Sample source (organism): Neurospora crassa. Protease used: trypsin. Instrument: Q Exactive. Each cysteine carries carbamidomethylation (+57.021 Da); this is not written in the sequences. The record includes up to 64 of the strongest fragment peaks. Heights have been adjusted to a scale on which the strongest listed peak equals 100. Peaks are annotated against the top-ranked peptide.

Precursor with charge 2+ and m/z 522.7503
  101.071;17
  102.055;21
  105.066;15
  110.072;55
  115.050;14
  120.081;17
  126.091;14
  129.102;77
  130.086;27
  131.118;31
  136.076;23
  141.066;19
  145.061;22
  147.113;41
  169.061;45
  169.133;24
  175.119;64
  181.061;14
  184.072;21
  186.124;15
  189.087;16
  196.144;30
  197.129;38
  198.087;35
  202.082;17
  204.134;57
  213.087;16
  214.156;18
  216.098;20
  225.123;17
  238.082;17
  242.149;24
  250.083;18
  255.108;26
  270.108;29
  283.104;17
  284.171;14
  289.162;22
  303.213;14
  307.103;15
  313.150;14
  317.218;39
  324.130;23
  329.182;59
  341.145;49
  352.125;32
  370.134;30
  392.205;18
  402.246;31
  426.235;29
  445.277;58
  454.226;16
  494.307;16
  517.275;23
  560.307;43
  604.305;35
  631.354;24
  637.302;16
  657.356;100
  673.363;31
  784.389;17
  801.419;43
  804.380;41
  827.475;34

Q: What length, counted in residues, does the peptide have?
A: Number of residues: 12.

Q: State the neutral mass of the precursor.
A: The m/z less the proton mass (1.00728), all multiplied by 2, is 1043.486 Da.

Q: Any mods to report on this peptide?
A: No, none.

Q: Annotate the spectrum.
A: 147.113 (y1), 204.134 (y2), 317.218 (y3), 445.277 (y5), 560.307 (y6), 657.356 (y7), 329.182 (y7^2+), 129.102 (y1-H2O), 130.086 (y1-NH3), 186.124 (y2-H2O), 784.389 (y9-NH3), 392.205 (y9-H2O^2+), 169.061 (b2-H2O), 283.104 (b4-H2O), 370.134 (b5-H2O), 102.055 (a1), 216.098 (a3), 184.072 (internal GGS-H2O), 202.082 (internal GGS), 242.149 (internal GAL), 270.108 (internal PDG), 341.145 (internal PDGA), 454.226 (internal PDGAL)

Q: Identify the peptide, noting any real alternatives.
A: EGGGSPDGALGK - high, 99%

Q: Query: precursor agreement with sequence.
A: The mass error is -2.2 ppm, as the calculated m/z is 522.7515.